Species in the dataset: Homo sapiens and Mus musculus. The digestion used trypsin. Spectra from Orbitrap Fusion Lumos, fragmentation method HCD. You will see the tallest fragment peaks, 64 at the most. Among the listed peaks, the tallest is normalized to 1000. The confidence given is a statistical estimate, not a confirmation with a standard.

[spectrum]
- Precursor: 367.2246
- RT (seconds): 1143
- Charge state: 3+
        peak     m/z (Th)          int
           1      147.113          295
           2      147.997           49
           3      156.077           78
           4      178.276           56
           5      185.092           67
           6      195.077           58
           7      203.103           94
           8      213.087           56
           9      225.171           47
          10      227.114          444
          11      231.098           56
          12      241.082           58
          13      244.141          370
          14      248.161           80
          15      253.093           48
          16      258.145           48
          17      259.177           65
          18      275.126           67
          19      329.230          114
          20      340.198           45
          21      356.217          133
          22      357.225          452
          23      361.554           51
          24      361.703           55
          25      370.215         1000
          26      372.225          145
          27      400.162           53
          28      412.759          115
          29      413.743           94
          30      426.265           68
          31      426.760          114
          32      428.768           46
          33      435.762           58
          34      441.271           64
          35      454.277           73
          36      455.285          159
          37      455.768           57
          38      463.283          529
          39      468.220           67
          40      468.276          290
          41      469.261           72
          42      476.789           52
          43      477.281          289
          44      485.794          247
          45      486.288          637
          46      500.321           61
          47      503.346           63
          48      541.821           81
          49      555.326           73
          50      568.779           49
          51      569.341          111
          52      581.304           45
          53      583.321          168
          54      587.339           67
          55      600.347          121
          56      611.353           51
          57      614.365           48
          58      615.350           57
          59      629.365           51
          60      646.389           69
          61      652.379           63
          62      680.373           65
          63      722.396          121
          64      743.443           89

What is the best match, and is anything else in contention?
SRLPERITK (confidence 99%)

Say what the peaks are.
| m/z | ion |
|---|---|
| 370.215 | b6^2 |
| 357.225 | b3 |
| 227.114 | b2-NH3 |
| 244.141 | b2 |
| 147.113 | y1 |
| 468.276 | b8-H2O^2 |
| 477.281 | b8^2 |
| 583.321 | b5 |
| 372.225 | y6^2 |
| 722.396 | b6-NH3 |
| 426.760 | b7^2 |
| 329.230 | a3 |
| 743.443 | y6 |
| 248.161 | y2 |
| 555.326 | a5 |
| 454.277 | b4 |
| 646.389 | y5 |
| 259.177 | y4^2 |
| 500.321 | y4-NH3 |
| 361.703 | b6-NH3^2 |
| 629.365 | y5-NH3 |
| 361.554 | precursor-NH3^3 |
| 428.768 | y7^2 |
| 340.198 | b3-NH3 |

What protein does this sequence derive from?
Serine/threonine-protein kinase D3 (PRKD3, O94806, Homo sapiens), residues 669 to 677 (shared; other genes: 1).

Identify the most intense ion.
The signal at m/z 370.215 is annotated b6^2: the first 6 residues (SRLPER), charge 2+.